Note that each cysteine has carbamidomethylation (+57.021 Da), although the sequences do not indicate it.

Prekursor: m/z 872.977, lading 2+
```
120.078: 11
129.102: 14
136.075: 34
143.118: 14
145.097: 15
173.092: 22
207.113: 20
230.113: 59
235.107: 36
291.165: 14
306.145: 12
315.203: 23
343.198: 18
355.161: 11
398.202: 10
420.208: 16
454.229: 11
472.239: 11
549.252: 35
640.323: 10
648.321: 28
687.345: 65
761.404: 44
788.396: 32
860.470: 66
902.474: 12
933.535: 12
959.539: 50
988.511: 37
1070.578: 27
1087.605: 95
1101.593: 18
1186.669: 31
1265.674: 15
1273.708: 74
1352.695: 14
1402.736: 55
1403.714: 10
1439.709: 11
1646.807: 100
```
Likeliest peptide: TAGLESVQVVLVEEGSK
Probability: 90%
Modified residues: none; Chemical formula: C75H129N19O28; Bond coverage: 13 of 16; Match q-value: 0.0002; Source protein: leucine--tRNA ligase (SMACR_08166, A0A8S8ZKG9); Protein positions: 1075-1091; Organism: Sordaria macrospora; Neutral mass: 1743.939 Da; Order taken from the database: T1-A2, G15-K17
Interpreted peaks:
ion	m/z
y1-18	129.102
a2	145.097
b2	173.092
b3	230.113
y3	291.165
a4	315.203
b4	343.198
y4	420.208
b5-18	454.229
b5	472.239
y5	549.252
b7-18	640.323
y6	648.321
y7	761.404
y8	860.470
y9	959.539
y10-17	1070.578
y10	1087.605
y11	1186.669
y12	1273.708
y13	1402.736

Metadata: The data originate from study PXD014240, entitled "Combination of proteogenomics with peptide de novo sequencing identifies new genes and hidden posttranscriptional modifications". The sample was sourced from Sordaria macrospora. Sample conditions: strain: R19027 (wild type); genotype: wild type; genome: PRJNA391581; material: mycelium; time: 7 days; medium: BMM liquid medium; method: trypsin digestion, pH 8. Digestion protease: trypsin.